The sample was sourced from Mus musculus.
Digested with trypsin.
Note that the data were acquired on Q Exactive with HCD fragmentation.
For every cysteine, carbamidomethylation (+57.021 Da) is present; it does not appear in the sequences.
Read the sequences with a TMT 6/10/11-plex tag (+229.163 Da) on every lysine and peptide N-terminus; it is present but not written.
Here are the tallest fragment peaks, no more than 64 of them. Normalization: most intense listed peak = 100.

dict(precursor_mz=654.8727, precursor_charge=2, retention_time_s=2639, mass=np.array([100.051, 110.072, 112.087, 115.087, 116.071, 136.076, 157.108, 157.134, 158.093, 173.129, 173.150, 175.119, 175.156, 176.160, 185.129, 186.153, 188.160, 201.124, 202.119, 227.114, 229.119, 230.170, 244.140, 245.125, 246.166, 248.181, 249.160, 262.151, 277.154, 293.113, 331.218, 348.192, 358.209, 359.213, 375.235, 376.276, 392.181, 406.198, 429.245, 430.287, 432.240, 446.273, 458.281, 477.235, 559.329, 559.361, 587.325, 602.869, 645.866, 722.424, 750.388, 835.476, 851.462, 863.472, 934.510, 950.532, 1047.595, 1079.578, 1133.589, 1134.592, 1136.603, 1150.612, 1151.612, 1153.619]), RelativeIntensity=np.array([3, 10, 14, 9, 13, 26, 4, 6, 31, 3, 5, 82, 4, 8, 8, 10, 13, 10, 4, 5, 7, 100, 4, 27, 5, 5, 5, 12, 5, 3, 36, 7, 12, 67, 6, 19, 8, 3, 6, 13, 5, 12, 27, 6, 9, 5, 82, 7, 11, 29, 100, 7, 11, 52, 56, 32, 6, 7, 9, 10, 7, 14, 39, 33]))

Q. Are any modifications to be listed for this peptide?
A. No, there is none to report.

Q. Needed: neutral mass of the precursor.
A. From (m/z − 1.00728) × 2 we get 1307.731 Da.

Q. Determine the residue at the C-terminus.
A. R, that is, arginine.

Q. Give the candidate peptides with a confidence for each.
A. EVEYIALSR
Match probability: 0.99

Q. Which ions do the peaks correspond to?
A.
| m/z | ion |
|---|---|
| 750.388 | b4 |
| 230.170 | tag ion |
| 175.119 | y1 |
| 587.325 | b3 |
| 359.213 | b1 |
| 934.510 | b6 |
| 863.472 | b5 |
| 331.218 | a1 |
| 950.532 | y8 |
| 158.093 | y1-NH3 |
| 722.424 | y6 |
| 458.281 | b2 |
| 245.125 | y2-NH3 |
| 136.076 | immonium Y |
| 112.087 | immonium R-NH3 |
| 430.287 | a2 |
| 358.209 | y3-NH3 |
| 446.273 | y4 |
| 262.151 | y2 |
| 645.866 | precursor-H2O^2 |
| 851.462 | y7 |
| 201.124 | int. LS |
| 559.329 | a3 |
| 392.181 | int. VEY |
| 185.129 | int. IA |
| 348.192 | int. YIA |
| 835.476 | a5 |
| 229.119 | int. VE |
| 429.245 | y4-NH3 |
| 1047.595 | b7 |
| 375.235 | y3 |
| 157.134 | int. IA-CO |
| 477.235 | int. EYIA |
| 277.154 | int. YI |
| 559.361 | y5 |
| 249.160 | int. YI-CO |
| 157.108 | y1-H2O |
| 244.140 | y2-H2O |
| 293.113 | int. EY |
| 173.129 | int. LS-CO |
| 406.198 | int. EYI |

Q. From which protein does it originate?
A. von Willebrand factor A domain-containing protein 8 (Vwa8, Q8CC88), residues 129 to 137.

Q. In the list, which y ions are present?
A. y1, y2, y3, y4, y5, y6, y7 and y8.